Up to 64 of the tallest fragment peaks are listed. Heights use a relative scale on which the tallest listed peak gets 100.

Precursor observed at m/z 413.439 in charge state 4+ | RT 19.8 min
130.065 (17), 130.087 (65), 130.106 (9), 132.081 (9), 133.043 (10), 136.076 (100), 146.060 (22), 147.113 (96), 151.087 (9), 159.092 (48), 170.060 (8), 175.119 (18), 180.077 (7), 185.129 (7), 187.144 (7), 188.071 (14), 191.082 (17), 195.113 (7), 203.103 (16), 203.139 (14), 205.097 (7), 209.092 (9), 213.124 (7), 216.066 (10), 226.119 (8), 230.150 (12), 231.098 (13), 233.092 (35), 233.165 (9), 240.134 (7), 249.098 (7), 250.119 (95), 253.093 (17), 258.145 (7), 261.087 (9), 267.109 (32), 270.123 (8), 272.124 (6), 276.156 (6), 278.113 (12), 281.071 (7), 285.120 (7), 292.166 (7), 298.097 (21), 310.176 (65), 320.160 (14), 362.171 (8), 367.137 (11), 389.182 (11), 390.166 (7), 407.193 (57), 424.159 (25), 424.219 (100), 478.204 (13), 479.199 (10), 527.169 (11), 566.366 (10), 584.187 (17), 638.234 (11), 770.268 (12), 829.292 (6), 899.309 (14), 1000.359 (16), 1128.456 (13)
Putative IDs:
1. KTEWC[Carbamidomethyl]HDNGVNYK (confident, 99%)
PTMs: carbamidomethylation on C5
Formula: C71H103N21O23S
Theoretical neutral mass: 1649.7256 Da
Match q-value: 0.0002
Protein: Isoform 2 of Fibronectin (FN1, Q28377-2)
Location: 2081-2093
Protein's organism: Equus caballus
Fragment assignments:
| m/z | ion |
|---|---|
| 424.22 | y3 |
| 136.08 | immonium Y |
| 147.11 | y1 |
| 250.12 | internal NY-CO |
| 130.09 | y1-NH3 |
| 310.18 | y2 |
| 407.19 | y3-NH3 |
| 159.09 | immonium W |
| 424.16 | internal HDNG |
| 298.10 | internal C[Carbamidomethyl]H |
| 253.09 | internal HD |
| 203.10 | internal TE-CO |
| 231.10 | internal TE |
| 1128.46 | b9 |
| 278.11 | internal NY |
| 230.15 | b2 |
| 367.14 | internal HDN |
| 527.17 | internal C[Carbamidomethyl]HDN |
| 479.20 | b7^2 |
| 133.04 | immonium C(cam) |
| 292.17 | y2-H2O |
| 213.12 | b2-NH3 |

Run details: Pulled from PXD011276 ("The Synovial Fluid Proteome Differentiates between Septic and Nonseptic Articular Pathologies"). The sample was taken from Equus caballus. Sample conditions: material: synovial fluid; health: osteochondrosis; extract: ProteoMiner low-abundance protein enrichment, on-bead tryptic digest. Digestion of the proteins employed trypsin. Data acquired on Q Exactive.